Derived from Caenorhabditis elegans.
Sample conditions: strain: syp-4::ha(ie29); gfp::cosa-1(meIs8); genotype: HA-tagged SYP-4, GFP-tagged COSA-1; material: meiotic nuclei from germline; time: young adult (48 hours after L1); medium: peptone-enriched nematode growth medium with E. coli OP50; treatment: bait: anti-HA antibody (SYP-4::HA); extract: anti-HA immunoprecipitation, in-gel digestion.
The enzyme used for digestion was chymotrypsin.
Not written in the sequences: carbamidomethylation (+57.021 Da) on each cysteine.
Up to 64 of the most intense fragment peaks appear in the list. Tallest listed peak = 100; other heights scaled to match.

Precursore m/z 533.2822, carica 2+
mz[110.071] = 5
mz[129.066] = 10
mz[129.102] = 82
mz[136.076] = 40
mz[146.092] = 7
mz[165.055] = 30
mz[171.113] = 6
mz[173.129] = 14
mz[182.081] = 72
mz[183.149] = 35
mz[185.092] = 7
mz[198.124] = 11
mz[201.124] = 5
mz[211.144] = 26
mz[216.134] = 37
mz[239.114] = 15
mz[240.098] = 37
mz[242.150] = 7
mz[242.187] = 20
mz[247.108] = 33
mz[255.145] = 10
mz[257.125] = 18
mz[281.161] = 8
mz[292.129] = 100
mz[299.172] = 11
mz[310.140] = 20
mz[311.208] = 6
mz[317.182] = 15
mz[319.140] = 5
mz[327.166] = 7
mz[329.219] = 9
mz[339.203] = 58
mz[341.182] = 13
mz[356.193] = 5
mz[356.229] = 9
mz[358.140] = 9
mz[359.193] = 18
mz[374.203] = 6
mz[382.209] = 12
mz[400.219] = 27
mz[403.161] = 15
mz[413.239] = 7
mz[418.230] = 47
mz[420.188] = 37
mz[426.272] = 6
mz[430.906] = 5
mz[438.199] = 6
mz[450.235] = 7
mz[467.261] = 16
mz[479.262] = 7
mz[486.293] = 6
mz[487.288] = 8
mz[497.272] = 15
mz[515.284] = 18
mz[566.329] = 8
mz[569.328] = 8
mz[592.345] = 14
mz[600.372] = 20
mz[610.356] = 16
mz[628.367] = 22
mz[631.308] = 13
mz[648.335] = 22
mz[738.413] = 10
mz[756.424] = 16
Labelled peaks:
imm(Y) 136.08
y1+ 182.08
b2-H2O+ 198.12
b2+ 216.13
y2-H2O+ 292.13
b3-H2O+ 299.17
y2+ 310.14
b3+ 317.18
PIQ internal 339.20
b4-H2O+ 400.22
TTPI internal 413.24
b4+ 418.23
y3-H2O+ 420.19
y3+ 438.20
PIQQ internal 467.26
a5+ 487.29
b5-H2O+ 497.27
b5+ 515.28
a6+ 600.37
b6-H2O+ 610.36
b6+ 628.37
y5-NH3+ 631.31
y5+ 648.34
b7-H2O+ 738.41
b7+ 756.42
Best candidate: SKTTPIQQY
Estimated probability: 0.99
Elemental formula: C47H76N12O16
Mass error: -0.4 ppm
Matched intensity: 55%
Cleavages seen: 7 of 8
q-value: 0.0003
From protein: ATP-dependent RNA helicase glh-1 (glh-1, P34689)
Taxon: Caenorhabditis elegans
Neutral mass: 1064.550 Da
Order not shown by the fragments: S1-K2